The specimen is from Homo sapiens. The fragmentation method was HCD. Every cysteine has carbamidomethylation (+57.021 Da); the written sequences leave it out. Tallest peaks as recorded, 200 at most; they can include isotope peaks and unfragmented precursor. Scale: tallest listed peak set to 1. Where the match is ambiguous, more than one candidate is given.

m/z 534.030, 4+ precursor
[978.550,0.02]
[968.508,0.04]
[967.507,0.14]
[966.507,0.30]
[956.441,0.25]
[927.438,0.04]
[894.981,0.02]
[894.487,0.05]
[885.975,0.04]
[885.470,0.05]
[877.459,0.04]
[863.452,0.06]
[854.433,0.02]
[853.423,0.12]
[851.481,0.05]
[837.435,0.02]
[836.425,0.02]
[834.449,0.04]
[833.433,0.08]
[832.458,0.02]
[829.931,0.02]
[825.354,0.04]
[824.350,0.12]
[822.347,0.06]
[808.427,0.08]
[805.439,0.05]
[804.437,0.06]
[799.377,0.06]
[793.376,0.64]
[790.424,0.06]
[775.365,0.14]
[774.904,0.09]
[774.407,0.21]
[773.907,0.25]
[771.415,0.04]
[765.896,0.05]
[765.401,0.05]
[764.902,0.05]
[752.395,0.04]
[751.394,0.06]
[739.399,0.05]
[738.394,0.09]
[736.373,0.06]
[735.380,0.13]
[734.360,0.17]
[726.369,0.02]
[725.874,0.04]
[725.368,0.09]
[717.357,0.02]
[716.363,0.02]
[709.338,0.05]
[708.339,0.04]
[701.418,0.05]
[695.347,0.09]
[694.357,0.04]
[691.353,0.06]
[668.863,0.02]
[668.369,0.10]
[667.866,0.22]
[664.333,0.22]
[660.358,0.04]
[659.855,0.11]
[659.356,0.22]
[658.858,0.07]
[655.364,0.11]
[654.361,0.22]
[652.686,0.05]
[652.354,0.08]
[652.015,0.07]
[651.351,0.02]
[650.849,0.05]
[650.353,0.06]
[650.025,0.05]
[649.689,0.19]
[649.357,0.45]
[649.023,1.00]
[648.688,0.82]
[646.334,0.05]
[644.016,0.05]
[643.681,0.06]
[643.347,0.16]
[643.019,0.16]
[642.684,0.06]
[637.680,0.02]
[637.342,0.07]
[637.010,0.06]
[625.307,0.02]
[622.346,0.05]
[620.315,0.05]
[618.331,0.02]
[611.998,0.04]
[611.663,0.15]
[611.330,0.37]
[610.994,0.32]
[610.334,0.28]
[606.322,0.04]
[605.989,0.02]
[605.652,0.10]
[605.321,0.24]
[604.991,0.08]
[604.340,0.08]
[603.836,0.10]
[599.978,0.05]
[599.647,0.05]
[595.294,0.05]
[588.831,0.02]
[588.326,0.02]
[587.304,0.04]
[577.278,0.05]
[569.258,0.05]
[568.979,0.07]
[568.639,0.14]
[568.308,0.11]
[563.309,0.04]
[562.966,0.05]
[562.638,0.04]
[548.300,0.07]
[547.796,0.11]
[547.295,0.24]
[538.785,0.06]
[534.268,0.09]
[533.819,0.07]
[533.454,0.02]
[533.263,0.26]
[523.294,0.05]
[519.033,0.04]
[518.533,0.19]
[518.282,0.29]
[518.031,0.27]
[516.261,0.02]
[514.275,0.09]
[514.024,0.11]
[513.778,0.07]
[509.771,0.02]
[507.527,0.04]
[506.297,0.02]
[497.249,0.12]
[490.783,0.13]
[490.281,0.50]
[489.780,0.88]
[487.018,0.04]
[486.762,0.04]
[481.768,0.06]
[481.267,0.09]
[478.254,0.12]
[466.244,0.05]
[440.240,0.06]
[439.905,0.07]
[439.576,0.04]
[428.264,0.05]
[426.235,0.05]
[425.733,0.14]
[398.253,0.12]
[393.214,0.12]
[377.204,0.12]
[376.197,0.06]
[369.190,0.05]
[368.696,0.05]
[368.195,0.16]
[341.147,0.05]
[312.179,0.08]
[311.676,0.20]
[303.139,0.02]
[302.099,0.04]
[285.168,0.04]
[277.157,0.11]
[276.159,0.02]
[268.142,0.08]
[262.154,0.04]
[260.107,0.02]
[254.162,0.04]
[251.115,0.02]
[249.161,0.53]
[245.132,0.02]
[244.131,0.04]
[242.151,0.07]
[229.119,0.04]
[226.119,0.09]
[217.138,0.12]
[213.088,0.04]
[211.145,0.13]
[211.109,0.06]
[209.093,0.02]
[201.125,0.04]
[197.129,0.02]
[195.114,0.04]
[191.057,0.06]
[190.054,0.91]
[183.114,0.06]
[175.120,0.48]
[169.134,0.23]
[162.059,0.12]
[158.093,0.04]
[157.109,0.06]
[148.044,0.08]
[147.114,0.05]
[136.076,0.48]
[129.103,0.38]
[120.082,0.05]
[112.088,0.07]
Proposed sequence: [Acetyl]-M[Oxidation]LQRPDQLDKVEQYRR
Probability correct: 0.99
Modified residues: acetylation on the N-terminus and oxidation on M1 | Elemental formula: C90H149N29O29S | Backbone bonds with an ion: 12 of 15 | Species: Homo sapiens | Neutral mass: 2132.091 Da | Residues whose order the peaks leave open: P5-D6, Q13-R15
Peak annotations:
- 175.120: y1+
- 622.346: y4+
- 311.676: y4++
- 751.394: y5+
- 376.197: y5++
- 425.733: y6++
- 978.550: y7+
- 489.780: y7++
- 547.295: y8++
- 603.836: y9++
- 667.866: y10++
- 773.907: y12++
- 568.308: y13+++
- 610.994: y14+++
- 648.688: y15+++
- 190.054: b1+
- 303.139: b2+
- 587.304: b4+
- 799.377: b6+
- 927.438: b7+
- 157.109: y1-H2O+
- 158.093: y1-NH3+
- 605.321: y4-NH3+
- 734.360: y5-NH3+
- 833.433: y6-NH3+
- 481.267: y7-NH3++
- 538.785: y8-NH3++
- 658.858: y10-H2O++
- 659.356: y10-NH3++
- 764.902: y12-H2O++
- 735.380: b6-CH4SO+
- 162.059: a1+
- 518.031: prec-CH4SO++++
- 201.125: internal LD-CO
- 213.088: internal PD
- 229.119: internal LD
- 242.151: internal LQ
- 244.131: internal DK
- 254.162: internal RP
- 285.168: internal QR
- 341.147: internal PDQ
- 369.190: internal RPD
- 398.253: internal LQR
- 497.249: internal QRPD
- 569.258: internal PDQLD
- 577.278: internal EQYR
- 112.088: R-NH3 immonium
- 136.076: Y immonium
- 191.057: b1+ 13C
- 312.179: y4++ 13C
- 426.235: y6++ 13C
- 481.768: y7-NH3++ 13C
- 490.281: y7++ 13C
- 490.783: y7++ 13C2
- 518.282: prec-CH4SO++++ 13C
- 518.533: prec-CH4SO++++ 13C2
- 547.796: y8++ 13C
- 548.300: y8++ 13C2
- 568.639: y13+++ 13C
- 568.979: y13+++ 13C2
- 604.340: y9++ 13C
- 606.322: y4-NH3+ 13C
- 611.330: y14+++ 13C
- 611.663: y14+++ 13C2
- 611.998: y14+++ 13C3
- 649.023: y15+++ 13C
- 649.357: y15+++ 13C2
- 649.689: y15+++ 13C3
- 659.855: y10-NH3++ 13C
- 660.358: y10-NH3++ 13C2
- 668.369: y10++ 13C
- 752.395: y5+ 13C
- 765.401: y12-H2O++ 13C
- 765.896: y12-H2O++ 13C2
- 774.407: y12++ 13C
- 774.904: y12++ 13C2